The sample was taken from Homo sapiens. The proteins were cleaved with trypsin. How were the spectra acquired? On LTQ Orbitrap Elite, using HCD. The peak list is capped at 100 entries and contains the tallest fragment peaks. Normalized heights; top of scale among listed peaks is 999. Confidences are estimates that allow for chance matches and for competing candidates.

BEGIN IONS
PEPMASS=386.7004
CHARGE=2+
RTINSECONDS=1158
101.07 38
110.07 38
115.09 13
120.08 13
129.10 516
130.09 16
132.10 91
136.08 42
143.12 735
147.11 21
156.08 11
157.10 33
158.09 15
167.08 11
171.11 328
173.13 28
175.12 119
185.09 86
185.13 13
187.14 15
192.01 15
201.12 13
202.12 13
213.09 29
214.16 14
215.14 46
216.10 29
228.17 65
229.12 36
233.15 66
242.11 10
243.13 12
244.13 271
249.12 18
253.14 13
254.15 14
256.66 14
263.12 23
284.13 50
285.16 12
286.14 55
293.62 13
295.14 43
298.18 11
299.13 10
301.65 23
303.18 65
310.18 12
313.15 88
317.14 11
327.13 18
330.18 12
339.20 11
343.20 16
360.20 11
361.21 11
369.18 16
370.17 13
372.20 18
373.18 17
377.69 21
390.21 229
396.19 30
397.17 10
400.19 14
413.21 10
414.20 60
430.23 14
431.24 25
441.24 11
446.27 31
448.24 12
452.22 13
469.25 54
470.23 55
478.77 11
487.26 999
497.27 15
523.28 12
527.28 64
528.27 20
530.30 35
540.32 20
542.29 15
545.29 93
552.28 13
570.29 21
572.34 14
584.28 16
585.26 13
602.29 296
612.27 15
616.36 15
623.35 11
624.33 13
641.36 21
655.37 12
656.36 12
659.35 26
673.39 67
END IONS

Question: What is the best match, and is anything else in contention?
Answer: {"GLDPSGAR": "98%"}

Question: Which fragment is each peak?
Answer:
143.12  a2
157.10  int PS-CO
158.09  y1-NH3
167.08  int PS-H2O
171.11  b2
175.12  y1
185.09  int PS
201.12  int LD-CO
213.09  int DP
216.10  int SGA
229.12  int LD
242.11  int PSG
244.13  y5²⁺
286.14  b3
301.65  y6²⁺
303.18  y3
313.15  int PSGA
372.20  y4-H2O
373.18  y4-NH3
377.69  precursor-H2O²⁺
390.21  y4
413.21  int LDPS
452.22  b5-H2O
487.26  y5
584.28  y6-H2O
585.26  y6-NH3
602.29  y6

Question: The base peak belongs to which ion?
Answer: The signal at m/z 487.26 is annotated y5: the last 5 residues (PSGAR), charge 1+.

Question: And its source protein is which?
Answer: WD repeat-containing protein 70 (WDR70, Q9NW82), residues 189 to 196.

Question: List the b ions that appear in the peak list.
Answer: b2 and b3.

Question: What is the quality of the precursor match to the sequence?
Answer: The m/z calculates to 386.7010, so the error is -1.6 ppm.